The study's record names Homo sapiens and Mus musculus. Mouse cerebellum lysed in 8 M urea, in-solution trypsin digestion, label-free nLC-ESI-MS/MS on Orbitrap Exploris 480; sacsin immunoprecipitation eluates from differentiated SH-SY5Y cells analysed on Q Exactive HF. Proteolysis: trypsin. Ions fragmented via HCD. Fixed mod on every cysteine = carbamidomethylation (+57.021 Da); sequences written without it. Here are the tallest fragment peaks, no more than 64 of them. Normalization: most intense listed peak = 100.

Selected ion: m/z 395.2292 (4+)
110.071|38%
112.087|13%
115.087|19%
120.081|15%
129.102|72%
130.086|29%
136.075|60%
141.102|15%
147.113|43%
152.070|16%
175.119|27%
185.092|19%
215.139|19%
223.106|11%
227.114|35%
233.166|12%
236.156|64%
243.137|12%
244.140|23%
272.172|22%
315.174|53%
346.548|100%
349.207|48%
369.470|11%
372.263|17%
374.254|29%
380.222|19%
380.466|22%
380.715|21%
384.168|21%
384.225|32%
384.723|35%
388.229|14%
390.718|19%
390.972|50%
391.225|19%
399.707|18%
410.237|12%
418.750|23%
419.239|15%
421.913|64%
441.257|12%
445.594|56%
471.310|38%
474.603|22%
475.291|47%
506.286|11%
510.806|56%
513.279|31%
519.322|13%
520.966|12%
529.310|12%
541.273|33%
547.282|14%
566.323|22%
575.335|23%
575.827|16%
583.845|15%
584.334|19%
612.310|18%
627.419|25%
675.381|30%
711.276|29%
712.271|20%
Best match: SRAPEALRPTARPR 99%
Molecular formula: C66H116N26O19
Mass error: -2.1 ppm
Cleavages seen: 9 of 13
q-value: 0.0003
From protein: Voltage-dependent P/Q-type calcium channel subunit alpha-1A (Cacna1a, P97445)
Marked peaks:
110.071|38% (n/a)
112.087|13% (imm. R-NH3)
115.087|19% (n/a)
120.081|15% (n/a)
129.102|72% (n/a)
130.086|29% (n/a)
136.075|60% (n/a)
141.102|15% (n/a)
147.113|43% (n/a)
152.070|16% (n/a)
175.119|27% (y(1))
185.092|19% (n/a)
215.139|19% (n/a)
223.106|11% (n/a)
227.114|35% (b(2)-NH3)
233.166|12% (n/a)
236.156|64% (n/a)
243.137|12% (n/a)
244.140|23% (b(2))
272.172|22% (y(2))
315.174|53% (b(3))
346.548|100% (y(9) 3+)
349.207|48% (y(6) 2+)
369.470|11% (n/a)
372.263|17% (n/a)
374.254|29% (n/a)
380.222|19% (n/a)
380.466|22% (n/a)
380.715|21% (n/a)
384.168|21% (n/a)
384.225|32% (n/a)
384.723|35% (n/a)
388.229|14% (n/a)
390.718|19% (n/a)
390.972|50% (parent-NH3 4+)
391.225|19% (parent-NH3 4+ isotope)
399.707|18% (n/a)
410.237|12% (n/a)
418.750|23% (y(7)-NH3 2+)
419.239|15% (n/a)
421.913|64% (y(11) 3+)
441.257|12% (b(8) 2+)
445.594|56% (y(12) 3+)
471.310|38% (n/a)
474.603|22% (n/a)
475.291|47% (y(8)-NH3 2+)
506.286|11% (n/a)
510.806|56% (y(9)-NH3 2+)
513.279|31% (a(5))
519.322|13% (y(9) 2+)
520.966|12% (n/a)
529.310|12% (n/a)
541.273|33% (b(5))
547.282|14% (n/a)
566.323|22% (n/a)
575.335|23% (y(10)-NH3 2+)
575.827|16% (b(11) 2+)
583.845|15% (y(10) 2+)
584.334|19% (n/a)
612.310|18% (b(6))
627.419|25% (n/a)
675.381|30% (n/a)
711.276|29% (n/a)
712.271|20% (n/a)